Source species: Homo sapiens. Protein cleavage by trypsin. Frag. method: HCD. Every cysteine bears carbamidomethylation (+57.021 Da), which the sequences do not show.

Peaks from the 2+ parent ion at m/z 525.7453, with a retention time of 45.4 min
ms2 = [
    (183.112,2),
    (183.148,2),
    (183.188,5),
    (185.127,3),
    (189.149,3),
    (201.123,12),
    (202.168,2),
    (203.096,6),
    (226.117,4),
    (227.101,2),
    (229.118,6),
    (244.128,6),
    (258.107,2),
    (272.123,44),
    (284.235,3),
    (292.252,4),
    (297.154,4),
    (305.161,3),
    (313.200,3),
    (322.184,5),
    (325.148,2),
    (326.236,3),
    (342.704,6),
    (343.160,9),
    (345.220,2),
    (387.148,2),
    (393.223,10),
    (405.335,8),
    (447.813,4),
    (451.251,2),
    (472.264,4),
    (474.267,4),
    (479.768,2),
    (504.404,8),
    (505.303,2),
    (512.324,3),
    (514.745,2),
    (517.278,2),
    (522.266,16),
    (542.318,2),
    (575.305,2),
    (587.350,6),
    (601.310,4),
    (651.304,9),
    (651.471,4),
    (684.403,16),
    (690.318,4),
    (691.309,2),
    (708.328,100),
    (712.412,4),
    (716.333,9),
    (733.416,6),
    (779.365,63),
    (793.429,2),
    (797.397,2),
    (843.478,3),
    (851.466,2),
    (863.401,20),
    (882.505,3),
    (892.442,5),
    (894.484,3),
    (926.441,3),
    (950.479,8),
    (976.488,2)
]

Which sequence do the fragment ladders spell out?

The 2+ precursor ion, m/z 525.7453, has neutral mass 1049.476 Da.

The y series goes from the C-terminus, and its starting value is water plus a proton (19.018):
y2 322.184: +303.166 = a gap that could be F + R
y3 393.223: +71.039 = A
y4 522.266: +129.043 = E
y5 651.304: +129.038 = E
y6 708.328: +57.024 = G
y7 779.365: +71.037 = A
y8 892.442: +113.077 = L/I
End of the y ladder to MH+: 158.04 = D with the terminal +43.01

Stepping through the b ions from the N-terminus, beginning from a proton (1.007):
b2 272.123: +271.116 = a gap that could be D + R
b3 343.160: +71.037 = A

These steps get as far as [Carbamyl]-DLAGEEA<303.166>, leaving the gaps open. Read L as L or I.

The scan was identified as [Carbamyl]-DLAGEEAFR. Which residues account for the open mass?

FR weighs 303.170, for the gap of 303.166.
Calculated mass 1049.478 Da; observed 1049.476 Da.

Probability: 99%
Marked peaks:
internal-LA 185.127
a(2) 244.128
internal-AGE 258.107
b(2) 272.123
y(2)-NH3 305.161
y(2) 322.184
b(3)-H2O 325.148
b(3) 343.160
internal-AGEE 387.148
y(3) 393.223
y(4) 522.266
y(5) 651.304
y(6)-H2O 690.318
y(6)-NH3 691.309
y(6) 708.328
y(7) 779.365
y(8) 892.442